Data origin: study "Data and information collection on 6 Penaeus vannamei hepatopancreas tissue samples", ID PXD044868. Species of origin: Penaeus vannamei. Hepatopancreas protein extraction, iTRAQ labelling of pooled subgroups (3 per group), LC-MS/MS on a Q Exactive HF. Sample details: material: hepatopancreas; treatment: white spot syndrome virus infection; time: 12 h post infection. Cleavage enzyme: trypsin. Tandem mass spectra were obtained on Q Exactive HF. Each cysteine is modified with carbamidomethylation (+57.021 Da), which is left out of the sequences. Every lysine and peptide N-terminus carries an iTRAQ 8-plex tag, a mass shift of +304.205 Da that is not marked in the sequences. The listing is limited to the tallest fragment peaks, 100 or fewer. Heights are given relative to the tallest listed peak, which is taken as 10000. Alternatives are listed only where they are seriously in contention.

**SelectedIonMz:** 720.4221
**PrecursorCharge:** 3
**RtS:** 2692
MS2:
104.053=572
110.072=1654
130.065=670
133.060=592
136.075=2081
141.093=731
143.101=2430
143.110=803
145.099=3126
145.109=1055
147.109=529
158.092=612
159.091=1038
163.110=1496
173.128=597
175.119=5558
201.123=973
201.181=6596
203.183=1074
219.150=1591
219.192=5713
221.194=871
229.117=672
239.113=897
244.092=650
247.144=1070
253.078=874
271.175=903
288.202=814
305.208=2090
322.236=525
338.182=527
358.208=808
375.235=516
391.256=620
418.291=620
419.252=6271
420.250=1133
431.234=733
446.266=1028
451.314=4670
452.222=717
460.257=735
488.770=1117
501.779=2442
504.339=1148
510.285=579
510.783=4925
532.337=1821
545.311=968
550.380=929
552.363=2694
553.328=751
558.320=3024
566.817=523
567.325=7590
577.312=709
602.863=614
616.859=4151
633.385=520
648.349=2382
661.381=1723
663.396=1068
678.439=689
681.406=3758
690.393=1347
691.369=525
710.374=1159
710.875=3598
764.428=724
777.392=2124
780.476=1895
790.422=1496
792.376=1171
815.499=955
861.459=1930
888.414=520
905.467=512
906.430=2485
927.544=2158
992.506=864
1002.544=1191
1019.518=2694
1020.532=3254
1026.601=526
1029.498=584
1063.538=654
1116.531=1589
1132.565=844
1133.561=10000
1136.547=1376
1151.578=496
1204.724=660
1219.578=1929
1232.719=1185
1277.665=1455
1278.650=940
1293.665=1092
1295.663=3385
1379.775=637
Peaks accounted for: 451.314 = y1, 552.363 = y2, 681.406 = y3, 780.476 = y4, 927.544 = y5, 1026.601 = y6, 460.257 = b5(2+), 510.783 = b6(2+), 567.325 = b7(2+), 1232.719 = b8, 616.859 = b8(2+), 1379.775 = b9, 690.393 = b9(2+), 663.396 = y3-H2O, 1002.544 = b6-H2O, 501.779 = b6-H2O(2+), 558.320 = b7-H2O(2+), 1204.724 = a8
Ranked matches:
#1 REESLTLVFVETK, 99%
Mods: only the fixed ones
Elemental formula: C83[13C]14H163N23[15N]2O29
Theoretical neutral mass: 2158.2459 Da
Mass error: -0.7 ppm
Cleavages seen: 8 of 12
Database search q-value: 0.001
Source protein: RNA helicase (C7M84_006115, A0A3R7PL42)
Residues: 543-555
Taxon: Penaeus vannamei
Observed mass: 2158.244 Da
Residues the ladder does not order: R1-L5
Likely co-fragmented peptide: NLEEAMASIR (2+), giving 175.119 = y1, 288.202 = y2, 375.235 = y3, 532.337 = b2, 577.312 = y5, 648.349 = y6, 661.381 = b3, 777.392 = y7, 790.422 = b4, 861.459 = b5, 906.430 = y8, 1019.518 = y9, 1063.538 = b7